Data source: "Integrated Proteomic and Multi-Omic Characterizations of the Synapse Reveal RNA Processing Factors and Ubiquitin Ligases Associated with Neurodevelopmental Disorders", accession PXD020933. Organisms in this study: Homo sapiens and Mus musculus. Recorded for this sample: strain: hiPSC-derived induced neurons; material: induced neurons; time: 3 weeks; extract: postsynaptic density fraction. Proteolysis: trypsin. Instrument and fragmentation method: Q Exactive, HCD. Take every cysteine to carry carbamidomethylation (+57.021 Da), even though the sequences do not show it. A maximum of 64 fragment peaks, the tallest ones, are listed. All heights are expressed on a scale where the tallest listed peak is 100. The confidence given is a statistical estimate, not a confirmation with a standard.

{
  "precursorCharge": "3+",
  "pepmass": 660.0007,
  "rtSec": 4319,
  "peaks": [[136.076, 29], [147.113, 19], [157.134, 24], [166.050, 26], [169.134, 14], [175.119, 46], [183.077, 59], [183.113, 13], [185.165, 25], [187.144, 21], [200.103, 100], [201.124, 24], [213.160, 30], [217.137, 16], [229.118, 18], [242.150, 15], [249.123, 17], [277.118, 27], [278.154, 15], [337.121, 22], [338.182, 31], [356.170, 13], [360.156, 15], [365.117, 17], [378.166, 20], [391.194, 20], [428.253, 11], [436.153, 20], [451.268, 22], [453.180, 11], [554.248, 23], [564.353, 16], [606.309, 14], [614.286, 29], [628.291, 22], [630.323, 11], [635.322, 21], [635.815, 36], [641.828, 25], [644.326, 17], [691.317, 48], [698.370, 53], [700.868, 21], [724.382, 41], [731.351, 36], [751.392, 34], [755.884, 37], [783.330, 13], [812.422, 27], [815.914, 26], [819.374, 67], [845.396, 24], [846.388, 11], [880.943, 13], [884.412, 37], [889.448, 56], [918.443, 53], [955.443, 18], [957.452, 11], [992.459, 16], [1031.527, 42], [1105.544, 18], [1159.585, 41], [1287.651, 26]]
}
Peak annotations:
175.119 y1+ +R
391.194 y3+ +SE
691.317 y5+ +HY
819.374 y6+ +Q
918.443 y7+ +V
1031.527 y8+ +L
1159.585 y9+ +Q
1287.651 y10+ +Q
644.326 y10++
700.868 y11++ +L
751.392 y12++ +T
815.914 y13++ +E
889.448 y14++ +F
200.103 b2+ +AQ
635.322 y10-H2O++
635.815 y10-NH3++
183.077 b2-NH3+
185.165 int. LV-CO
213.160 int. LV
242.150 int. LQ
249.123 int. FE-CO
277.118 int. FE
360.156 int. FET-H2O
378.166 int. FET
136.076 immonium Y
Call: AQFETLQQLVQHYSER via the M+1 peak (very likely, 90%)
Modified residues: none
Bond coverage: 12 of 15
Residues the ladder does not order: A1-Q2, H12-Y13, S14-E15